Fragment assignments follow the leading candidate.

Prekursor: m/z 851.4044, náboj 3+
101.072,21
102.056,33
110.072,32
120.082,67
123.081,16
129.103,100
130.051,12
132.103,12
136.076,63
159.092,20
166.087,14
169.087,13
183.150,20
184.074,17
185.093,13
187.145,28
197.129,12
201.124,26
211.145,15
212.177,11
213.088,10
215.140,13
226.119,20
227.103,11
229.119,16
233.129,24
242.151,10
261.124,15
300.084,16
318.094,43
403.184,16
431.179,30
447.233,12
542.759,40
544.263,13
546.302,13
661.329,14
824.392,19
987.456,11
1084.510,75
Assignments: 447.233 -> y4, 546.302 -> y5, 661.329 -> y6, 824.392 -> y7, 987.456 -> y8, 1084.510 -> y9, 542.759 -> y9++, 318.094 -> b3, 431.179 -> b4, 544.263 -> b5, 300.084 -> b3-H2O, 403.184 -> a4, 101.072 -> imm. Q, 102.056 -> imm. E, 136.076 -> imm. Y
Ranking:
1. DSDILQNPLAENGTPYYDVSRNA: 0.90
Formula: C109H166N30O41
Calculated mass: 2551.1827 Da
Cleavages seen: 9 of 22
Source protein: VIP peptides (Vip, P32648)
Location: 57-79
Order taken from the database: D1-D3, Q6-T14, S20-A23

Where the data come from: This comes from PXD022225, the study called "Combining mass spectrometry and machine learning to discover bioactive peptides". Sample: Mus musculus. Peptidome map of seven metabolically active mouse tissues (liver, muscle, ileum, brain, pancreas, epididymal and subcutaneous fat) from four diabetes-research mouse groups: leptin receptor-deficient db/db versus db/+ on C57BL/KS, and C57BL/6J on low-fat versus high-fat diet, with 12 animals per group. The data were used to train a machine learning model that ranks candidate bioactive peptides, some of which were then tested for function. Heat-stabilized tissue extracted with 0.5% acetic acid or 6 M urea, 10 kDa MWCO filtration, C8 StageTips, no reduction/alkylation; nano-LC C18 160 min gradient on Q Exactive/QE HF, top6 HCD DDA. The sample: material: brain; strain: C57BL/KS; genotype: Lepr db/+; health: lean control; time: age 15 weeks. Was there a digestion step? No, the peptides were measured without protease treatment. These are HCD spectra.